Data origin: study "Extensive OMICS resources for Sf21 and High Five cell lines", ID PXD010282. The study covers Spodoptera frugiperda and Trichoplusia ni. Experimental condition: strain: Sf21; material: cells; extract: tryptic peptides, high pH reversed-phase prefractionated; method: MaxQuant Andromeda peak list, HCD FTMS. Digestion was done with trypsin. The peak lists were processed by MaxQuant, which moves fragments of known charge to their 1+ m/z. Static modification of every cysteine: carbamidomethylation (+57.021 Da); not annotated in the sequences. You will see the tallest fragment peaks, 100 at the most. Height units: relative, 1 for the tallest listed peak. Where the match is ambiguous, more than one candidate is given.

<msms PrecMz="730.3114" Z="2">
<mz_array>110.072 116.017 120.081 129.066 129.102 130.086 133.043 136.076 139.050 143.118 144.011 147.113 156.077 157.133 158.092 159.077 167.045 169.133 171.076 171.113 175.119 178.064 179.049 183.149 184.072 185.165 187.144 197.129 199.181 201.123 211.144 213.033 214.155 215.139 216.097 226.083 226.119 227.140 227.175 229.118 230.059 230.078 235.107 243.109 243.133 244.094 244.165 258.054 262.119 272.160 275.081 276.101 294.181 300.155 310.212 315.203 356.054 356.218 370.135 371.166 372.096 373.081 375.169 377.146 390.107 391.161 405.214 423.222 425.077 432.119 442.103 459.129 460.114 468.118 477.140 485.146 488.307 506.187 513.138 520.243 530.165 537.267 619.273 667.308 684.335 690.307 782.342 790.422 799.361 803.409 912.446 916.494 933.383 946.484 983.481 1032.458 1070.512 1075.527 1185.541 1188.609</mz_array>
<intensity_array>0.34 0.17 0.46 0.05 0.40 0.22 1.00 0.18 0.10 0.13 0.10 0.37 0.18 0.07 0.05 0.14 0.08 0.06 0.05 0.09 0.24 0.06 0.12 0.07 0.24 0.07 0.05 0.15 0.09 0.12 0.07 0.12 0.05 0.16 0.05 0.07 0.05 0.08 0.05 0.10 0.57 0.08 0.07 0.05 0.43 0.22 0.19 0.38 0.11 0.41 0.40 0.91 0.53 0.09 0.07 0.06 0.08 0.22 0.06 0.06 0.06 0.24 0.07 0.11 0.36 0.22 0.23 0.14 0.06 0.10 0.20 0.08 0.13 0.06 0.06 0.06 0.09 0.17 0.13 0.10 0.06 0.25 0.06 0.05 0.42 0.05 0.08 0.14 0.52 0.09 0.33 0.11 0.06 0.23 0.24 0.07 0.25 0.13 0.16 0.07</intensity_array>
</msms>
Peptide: CNDSAIDFNEFK
Confidence in the match: 99%
Other possibilities: none in contention
PTMs: only the fixed ones
Molecular formula: C62H90N16O23S
Calculated mass: 1458.6085 Da
Precursor mass error: -0.2 ppm
Explained intensity: 55%
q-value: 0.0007
Precursor neutral mass: 1458.608 Da
Termini: one end was not made by the enzyme
Peak identities: 147.113 = y1, 294.181 = y2, 423.222 = y3, 537.267 = y4, 684.335 = y5, 799.361 = y6, 912.446 = y7, 983.481 = y8, 1070.512 = y9, 1185.541 = y10, 275.081 = b2, 390.107 = b3, 477.140 = b4, 129.102 = y1-H2O, 130.086 = y1-NH3, 405.214 = y3-H2O, 520.243 = y4-NH3, 667.308 = y5-NH3, 782.342 = y6-NH3, 258.054 = b2-NH3, 372.096 = b3-H2O, 373.081 = b3-NH3, 459.129 = b4-H2O, 460.114 = b4-NH3, 530.165 = b5-H2O, 133.043 = a1, 159.077 = internal-SA, 201.123 = internal-ID-CO, 216.097 = internal-NE-CO, 226.083 = internal-NE-H2O, 229.118 = internal-ID, 230.078 = internal-ND, 244.094 = internal-NE, 262.119 = internal-FN, 272.160 = internal-SAI, 300.155 = internal-AID, 377.146 = internal-DFN, 391.161 = internal-FNE, 506.187 = internal-DFNE, 120.081 = imm(F)